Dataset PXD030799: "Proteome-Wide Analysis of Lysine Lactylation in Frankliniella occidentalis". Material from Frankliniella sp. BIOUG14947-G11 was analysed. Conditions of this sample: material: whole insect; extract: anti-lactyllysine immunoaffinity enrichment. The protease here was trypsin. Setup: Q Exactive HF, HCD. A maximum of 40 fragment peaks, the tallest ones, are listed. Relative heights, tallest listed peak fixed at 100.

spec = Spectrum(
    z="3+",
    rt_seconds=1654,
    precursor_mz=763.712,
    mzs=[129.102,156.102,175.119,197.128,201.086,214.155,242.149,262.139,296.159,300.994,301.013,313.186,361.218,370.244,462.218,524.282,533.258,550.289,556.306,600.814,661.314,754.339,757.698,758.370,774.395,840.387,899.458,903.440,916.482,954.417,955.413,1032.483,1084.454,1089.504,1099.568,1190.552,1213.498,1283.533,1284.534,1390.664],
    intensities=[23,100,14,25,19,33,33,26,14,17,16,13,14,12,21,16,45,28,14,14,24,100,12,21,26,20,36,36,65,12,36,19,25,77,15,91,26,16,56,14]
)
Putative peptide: KLQGETNQK[Lactyl]TGEELQAAEDK
P(correct): 0.90
Modifications: lactylation on K9 | Monoisotopic mass: 2288.1132 Da | Share of listed intensity explained: 52% | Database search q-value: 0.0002 | Observed mass: 2288.114 Da
Fragment matches: y_1-H2O = 129.10; internal-AE = 201.09; internal-LQ-CO = 214.16; internal-LQ = 242.15; y_2 = 262.14; internal-LQA = 313.19; b_3 = 370.24; y_4 = 462.22; y_5 = 533.26; b_9++ = 550.29; b_5 = 556.31; b_10++ = 600.81; y_6 = 661.31; b_13++ = 758.37; y_7 = 774.40; b_8 = 899.46; y_8 = 903.44; y_9 = 1032.48; y_10 = 1089.50; b_9 = 1099.57; y_11 = 1190.55; y_12 = 1390.66